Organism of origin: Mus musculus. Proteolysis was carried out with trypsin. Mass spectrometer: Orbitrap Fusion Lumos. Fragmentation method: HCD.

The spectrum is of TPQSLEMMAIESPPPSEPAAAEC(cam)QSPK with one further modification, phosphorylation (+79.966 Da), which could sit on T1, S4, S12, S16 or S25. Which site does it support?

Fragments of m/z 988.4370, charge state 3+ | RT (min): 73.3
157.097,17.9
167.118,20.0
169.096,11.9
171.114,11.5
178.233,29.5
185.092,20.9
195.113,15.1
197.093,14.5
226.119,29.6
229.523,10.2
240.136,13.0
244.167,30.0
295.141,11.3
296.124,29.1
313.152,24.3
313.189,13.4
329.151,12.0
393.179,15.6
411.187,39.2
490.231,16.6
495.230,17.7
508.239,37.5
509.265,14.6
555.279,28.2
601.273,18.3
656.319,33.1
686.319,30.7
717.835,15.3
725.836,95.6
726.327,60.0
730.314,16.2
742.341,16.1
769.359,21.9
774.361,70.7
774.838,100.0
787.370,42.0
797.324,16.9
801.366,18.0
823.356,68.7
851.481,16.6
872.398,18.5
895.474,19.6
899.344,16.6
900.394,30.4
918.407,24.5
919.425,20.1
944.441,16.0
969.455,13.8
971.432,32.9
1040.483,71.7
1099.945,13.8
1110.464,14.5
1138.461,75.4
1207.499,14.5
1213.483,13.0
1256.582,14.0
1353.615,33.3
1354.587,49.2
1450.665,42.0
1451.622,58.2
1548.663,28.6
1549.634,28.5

The site that agrees with y7+ at 899.344 and y10+ at 1138.461 is S25 and not S16. The signal assigned to y15++ at 823.356, y10+ at 1138.461 and y14+ at 1548.663 is compatible with S25 and not with S12. Modification at S25 explains b7+ at 787.370, y15++ at 823.356 and y10+ at 1138.461; modification at S4 does not. Site assignment: S25 (TPQSLEMMAIESPPPSEPAAAEC(cam)QS(ph)PK).

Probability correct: 99%
Peaks accounted for: 157.097 = y3-H3PO4++; 167.118 = internal-PP-CO; 169.096 = internal-PA; 171.114 = a2+; 185.092 = internal-SP; 195.113 = internal-PP; 226.119 = internal-PQ; 240.136 = internal-PAA; 244.167 = y2+; 295.141 = internal-PQS-H2O; 313.152 = internal-PQS; 313.189 = y3-H3PO4+; 411.187 = internal-ESPP; 509.265 = b5-H2O+; 555.279 = internal-PQSLE; 601.273 = y5-H3PO4+; 656.319 = b6+; 686.319 = internal-PQSLEM; 725.836 = y14-H3PO4++; 730.314 = y6-H3PO4+; 769.359 = b7-H2O+; 774.361 = y15-H3PO4++; 774.838 = y14++; 787.370 = b7+; 801.366 = y7-H3PO4+; 823.356 = y15++; 872.398 = y8-H3PO4+; 899.344 = y7+; 900.394 = b8-H2O+; 918.407 = b8+; 971.432 = b9-H2O+; 1040.483 = y10-H3PO4+; 1138.461 = y10+; 1256.582 = y12-H3PO4+; 1353.615 = y13-H3PO4+; 1450.665 = y14-H3PO4+; 1451.622 = y13+; 1548.663 = y14+